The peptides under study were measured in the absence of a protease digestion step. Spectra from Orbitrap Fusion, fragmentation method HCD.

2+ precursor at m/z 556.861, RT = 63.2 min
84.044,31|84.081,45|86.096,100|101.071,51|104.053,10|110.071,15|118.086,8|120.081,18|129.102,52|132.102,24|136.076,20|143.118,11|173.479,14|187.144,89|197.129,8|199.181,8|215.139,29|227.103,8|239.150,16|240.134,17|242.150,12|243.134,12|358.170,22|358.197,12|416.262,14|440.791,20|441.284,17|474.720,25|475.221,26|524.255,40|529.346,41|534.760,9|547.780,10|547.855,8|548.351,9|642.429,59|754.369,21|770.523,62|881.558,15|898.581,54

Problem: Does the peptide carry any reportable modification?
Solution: No, none to report.

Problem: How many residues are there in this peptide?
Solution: Number of residues: 9.

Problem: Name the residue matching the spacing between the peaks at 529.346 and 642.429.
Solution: The spacing comes out at 113.083. That corresponds to leucine or isoleucine (L/I), residue mass 113.084.

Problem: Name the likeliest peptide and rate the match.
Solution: TLQKLLRQL - 99%

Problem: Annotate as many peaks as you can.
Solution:
84.044,Imm-Q-NH3
84.081,Imm-K-NH3
86.096,Imm-L/I
101.071,Imm-Q
132.102,y1
187.144,a2
197.129,b2-H2O
215.139,b2
242.150,y2-H2O
243.134,y2-NH3
416.262,y3
441.284,y7-NH3 2+
529.346,y4
547.855,p-H2O 2+
548.351,p-NH3 2+
642.429,y5
770.523,y6
881.558,y7-NH3
898.581,y7

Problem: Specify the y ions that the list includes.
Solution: y1, y3, y4, y5, y6 and y7.